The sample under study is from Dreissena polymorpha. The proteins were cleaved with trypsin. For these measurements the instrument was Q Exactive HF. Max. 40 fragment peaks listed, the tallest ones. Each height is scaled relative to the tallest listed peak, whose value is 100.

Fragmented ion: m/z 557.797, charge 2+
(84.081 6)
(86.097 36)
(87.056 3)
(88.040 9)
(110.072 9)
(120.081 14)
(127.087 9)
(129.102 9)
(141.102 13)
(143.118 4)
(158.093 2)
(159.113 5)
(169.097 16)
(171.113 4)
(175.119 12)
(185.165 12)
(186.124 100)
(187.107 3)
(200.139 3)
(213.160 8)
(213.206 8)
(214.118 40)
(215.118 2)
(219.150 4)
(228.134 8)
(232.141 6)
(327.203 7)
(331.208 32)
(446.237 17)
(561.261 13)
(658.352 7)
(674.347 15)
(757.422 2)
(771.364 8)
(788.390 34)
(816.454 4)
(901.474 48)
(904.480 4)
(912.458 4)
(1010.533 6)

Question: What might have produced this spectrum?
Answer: NVLNIDDVGR
Reliability: 0.99

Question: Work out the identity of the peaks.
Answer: 86.097 immonium L/I; 87.056 a1; 88.040 immonium D; 158.093 y1-NH3; 175.119 y1; 185.165 int(VL-CO); 186.124 a2; 200.139 int(LN-CO); 213.160 int(VL); 214.118 b2; 228.134 int(LN); 232.141 y2; 327.203 b3; 331.208 y3; 446.237 y4; 561.261 y5; 674.347 y6; 771.364 y7-NH3; 788.390 y7; 901.474 y8